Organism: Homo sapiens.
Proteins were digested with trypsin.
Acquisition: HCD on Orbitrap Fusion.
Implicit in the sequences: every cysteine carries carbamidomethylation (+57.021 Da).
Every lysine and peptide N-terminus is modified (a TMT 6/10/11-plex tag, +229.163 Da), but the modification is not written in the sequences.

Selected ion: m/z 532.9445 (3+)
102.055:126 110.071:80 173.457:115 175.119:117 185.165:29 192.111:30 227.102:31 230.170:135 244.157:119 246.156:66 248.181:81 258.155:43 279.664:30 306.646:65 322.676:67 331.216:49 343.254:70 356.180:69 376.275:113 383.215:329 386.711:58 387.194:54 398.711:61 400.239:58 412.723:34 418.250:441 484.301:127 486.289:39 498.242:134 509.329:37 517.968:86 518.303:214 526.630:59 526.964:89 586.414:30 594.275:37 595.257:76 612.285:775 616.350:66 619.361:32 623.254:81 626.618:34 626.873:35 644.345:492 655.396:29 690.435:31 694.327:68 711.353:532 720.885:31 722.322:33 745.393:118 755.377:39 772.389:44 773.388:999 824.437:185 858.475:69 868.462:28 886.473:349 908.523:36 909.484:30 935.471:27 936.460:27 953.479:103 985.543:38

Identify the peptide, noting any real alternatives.
TSPEELVNDHAR
Match probability: 99%

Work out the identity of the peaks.
- 102.055: E immonium
- 110.071: H immonium
- 175.119: y1
- 192.111: y3++
- 227.102: PE internal
- 230.170: intact tag
- 246.156: y2
- 306.646: y5++
- 331.216: b1
- 356.180: y6++
- 383.215: y3
- 400.239: b2-H2O
- 412.723: y7++
- 418.250: b2
- 498.242: y4
- 594.275: y5-H2O
- 595.257: y5-NH3
- 612.285: y5
- 616.350: a4
- 644.345: b4
- 694.327: y6-NH3
- 711.353: y6
- 745.393: a5
- 755.377: b5-H2O
- 773.388: b5
- 824.437: y7
- 858.475: a6
- 868.462: b6-H2O
- 886.473: b6
- 935.471: y8-H2O
- 936.460: y8-NH3
- 953.479: y8
- 985.543: b7

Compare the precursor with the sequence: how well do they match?
The computed m/z is 532.9442; the error is therefore +0.6 ppm.